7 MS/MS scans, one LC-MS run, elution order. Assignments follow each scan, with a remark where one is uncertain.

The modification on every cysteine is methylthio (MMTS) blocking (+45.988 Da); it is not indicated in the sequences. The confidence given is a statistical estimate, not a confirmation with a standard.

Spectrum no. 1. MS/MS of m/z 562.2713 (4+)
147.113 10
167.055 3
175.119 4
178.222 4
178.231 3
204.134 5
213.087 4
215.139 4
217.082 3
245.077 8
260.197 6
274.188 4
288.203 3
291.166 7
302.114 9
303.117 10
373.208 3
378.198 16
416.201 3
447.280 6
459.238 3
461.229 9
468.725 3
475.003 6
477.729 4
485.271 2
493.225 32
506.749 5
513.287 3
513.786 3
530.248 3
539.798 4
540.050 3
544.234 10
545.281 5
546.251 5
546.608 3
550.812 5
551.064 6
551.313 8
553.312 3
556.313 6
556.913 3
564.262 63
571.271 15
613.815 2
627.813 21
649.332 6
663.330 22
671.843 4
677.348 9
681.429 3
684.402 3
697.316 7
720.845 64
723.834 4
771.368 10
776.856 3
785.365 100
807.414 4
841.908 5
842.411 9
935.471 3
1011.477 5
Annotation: -
Best candidate: no reliable match

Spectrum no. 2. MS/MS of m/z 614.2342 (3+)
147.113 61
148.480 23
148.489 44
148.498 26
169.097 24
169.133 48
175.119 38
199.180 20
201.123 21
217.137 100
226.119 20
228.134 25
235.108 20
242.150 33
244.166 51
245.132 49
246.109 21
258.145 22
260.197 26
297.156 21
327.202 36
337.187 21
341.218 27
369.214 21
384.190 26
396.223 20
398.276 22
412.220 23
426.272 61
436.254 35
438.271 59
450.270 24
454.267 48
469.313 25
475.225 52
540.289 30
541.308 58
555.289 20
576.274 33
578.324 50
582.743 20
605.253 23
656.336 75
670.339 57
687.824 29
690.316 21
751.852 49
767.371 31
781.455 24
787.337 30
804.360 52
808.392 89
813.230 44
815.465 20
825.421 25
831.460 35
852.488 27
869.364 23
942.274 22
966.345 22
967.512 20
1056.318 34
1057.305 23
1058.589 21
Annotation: -
Best candidate: none found

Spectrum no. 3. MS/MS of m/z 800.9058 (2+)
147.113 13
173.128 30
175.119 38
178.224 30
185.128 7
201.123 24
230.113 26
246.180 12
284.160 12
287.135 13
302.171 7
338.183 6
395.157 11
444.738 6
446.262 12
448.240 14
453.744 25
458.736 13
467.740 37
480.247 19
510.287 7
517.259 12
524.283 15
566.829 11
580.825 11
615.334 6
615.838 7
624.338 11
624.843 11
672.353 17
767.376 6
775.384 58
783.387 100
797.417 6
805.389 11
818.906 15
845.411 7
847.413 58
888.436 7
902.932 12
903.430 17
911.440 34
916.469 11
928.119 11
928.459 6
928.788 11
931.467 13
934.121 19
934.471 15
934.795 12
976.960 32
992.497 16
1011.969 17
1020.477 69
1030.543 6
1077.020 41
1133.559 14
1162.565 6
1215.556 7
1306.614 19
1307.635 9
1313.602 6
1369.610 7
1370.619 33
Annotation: -
Best candidate: none found

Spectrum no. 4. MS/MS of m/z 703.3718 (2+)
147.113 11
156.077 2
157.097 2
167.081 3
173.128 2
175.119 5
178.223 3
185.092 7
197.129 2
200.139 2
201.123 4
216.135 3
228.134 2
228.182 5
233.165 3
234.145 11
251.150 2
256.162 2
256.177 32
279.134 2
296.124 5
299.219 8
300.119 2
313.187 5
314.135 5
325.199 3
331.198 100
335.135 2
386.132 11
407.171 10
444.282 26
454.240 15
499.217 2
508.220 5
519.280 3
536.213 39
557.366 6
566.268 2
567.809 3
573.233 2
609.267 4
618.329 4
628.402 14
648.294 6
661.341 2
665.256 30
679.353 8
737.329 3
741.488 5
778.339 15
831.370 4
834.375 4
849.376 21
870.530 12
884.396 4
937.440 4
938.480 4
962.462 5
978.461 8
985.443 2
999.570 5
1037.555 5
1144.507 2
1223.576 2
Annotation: -
Best candidate: not identified
Some peaks fit a peptide that may have been co-isolated: NLNHSLPSDFTFQNM[Oxidation]NSK [z=3] - 147.113 y1; 228.134 b2; 234.145 y2; 566.268 b5; 609.267 y5; 679.353 b6; 737.329 y6; 884.396 y7; 978.461 b9; 985.443 y8

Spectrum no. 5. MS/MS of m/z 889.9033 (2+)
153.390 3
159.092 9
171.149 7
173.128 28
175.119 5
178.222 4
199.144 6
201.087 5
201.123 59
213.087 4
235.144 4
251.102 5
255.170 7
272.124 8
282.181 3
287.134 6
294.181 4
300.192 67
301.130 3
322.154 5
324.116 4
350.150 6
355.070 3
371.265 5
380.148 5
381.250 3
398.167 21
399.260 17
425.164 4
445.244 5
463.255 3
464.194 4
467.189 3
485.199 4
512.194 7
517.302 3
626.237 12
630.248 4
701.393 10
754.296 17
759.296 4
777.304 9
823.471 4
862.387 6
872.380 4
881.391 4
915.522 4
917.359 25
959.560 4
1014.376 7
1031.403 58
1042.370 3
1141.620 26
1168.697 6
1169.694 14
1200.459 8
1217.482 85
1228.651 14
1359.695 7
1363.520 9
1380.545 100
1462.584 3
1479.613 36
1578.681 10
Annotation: -
Best candidate: no peptide assigned
Some peaks fit a peptide that may have been co-isolated: AEAFMSPETLPSLGTAR [z=2] - 175.119 y1; 201.087 b2; 272.124 b3; 701.393 y7; 915.522 y9; 1141.620 y11; 1228.651 y12; 1359.695 y13

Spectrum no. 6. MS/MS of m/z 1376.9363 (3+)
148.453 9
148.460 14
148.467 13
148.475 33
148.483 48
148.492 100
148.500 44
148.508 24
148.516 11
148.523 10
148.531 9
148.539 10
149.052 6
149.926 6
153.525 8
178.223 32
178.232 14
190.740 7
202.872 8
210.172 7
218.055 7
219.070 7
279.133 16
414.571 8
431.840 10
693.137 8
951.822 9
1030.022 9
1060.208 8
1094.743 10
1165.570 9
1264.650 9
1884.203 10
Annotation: -
Best candidate: unassigned

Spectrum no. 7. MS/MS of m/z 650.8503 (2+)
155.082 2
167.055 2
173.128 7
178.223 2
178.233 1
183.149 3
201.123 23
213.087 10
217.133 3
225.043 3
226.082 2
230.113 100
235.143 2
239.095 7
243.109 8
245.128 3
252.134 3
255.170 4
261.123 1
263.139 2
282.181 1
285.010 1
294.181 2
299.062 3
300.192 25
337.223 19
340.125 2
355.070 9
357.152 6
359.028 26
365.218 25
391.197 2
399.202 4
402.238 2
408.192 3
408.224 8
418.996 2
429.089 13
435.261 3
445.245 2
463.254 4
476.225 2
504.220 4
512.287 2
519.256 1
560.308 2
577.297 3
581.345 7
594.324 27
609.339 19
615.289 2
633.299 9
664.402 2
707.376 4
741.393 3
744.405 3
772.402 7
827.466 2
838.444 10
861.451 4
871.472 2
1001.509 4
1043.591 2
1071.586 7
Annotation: -
Best candidate: no peptide assigned

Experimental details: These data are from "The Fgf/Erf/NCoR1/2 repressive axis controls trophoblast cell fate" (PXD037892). The sample was taken from Mus musculus. Proteolysis: trypsin. MS/MS fragmentation: HCD.